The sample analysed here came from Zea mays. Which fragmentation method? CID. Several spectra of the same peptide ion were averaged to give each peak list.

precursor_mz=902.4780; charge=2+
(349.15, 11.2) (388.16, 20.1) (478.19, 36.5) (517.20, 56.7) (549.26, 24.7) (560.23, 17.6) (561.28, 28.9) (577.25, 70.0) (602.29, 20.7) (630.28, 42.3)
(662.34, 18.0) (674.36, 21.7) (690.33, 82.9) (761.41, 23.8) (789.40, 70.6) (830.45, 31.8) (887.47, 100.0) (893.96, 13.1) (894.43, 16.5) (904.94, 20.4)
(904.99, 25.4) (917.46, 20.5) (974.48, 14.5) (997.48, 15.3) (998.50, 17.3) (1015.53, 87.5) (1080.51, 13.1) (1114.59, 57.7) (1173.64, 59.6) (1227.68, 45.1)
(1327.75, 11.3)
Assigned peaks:
561.28: y5
674.36: y6 +I
830.45: y8 +GV
887.47: y9 +G
1015.53: y10 +Q
1114.59: y11 +V
1227.68: y12 +L
349.15: b3 +GQY
478.19: b4 +E
577.25: b5 +V
690.33: b6 +L
789.40: b7 +V
917.46: b8 +Q
974.48: b9 +G
998.50: y10-NH3
560.23: b5-NH3
549.26: a5
662.34: a6
761.41: a7
Candidates, best first:
1) GQYEVLVQGGVIDDLAK, 0.99
Calculated mass: 1802.9414 Da
Explained intensity: 71%
Bond coverage: 9 of 16
Order not fixed by the main ion series: G1-Y3, G10-V11, D13-K17